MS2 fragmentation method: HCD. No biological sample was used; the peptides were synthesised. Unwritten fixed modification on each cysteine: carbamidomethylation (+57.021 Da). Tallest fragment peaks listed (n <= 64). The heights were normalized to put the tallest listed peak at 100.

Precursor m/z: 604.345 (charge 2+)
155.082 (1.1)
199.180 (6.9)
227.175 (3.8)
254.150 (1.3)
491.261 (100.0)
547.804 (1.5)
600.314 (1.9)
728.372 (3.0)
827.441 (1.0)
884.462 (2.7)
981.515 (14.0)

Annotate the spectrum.
600.314 -> y(4), 728.372 -> y(5), 827.441 -> y(6), 884.462 -> y(7), 981.515 -> y(8), 491.261 -> y(8)²⁺, 547.804 -> y(9)²⁺, 227.175 -> b(2), 199.180 -> a(2), 155.082 -> PG internal, 254.150 -> PGV internal

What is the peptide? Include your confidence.
LLPGVQYVYR, 99%

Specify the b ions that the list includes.
b2.

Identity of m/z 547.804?
You are looking at y(9)²⁺ at m/z 547.804, which corresponds to the last 9 residues (LPGVQYVYR), charge 2+.

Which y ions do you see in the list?
y4, y5, y6, y7, y8 and y9.

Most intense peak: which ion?
What appears at m/z 491.261 is y(8)²⁺, namely the last 8 residues (PGVQYVYR), charge 2+.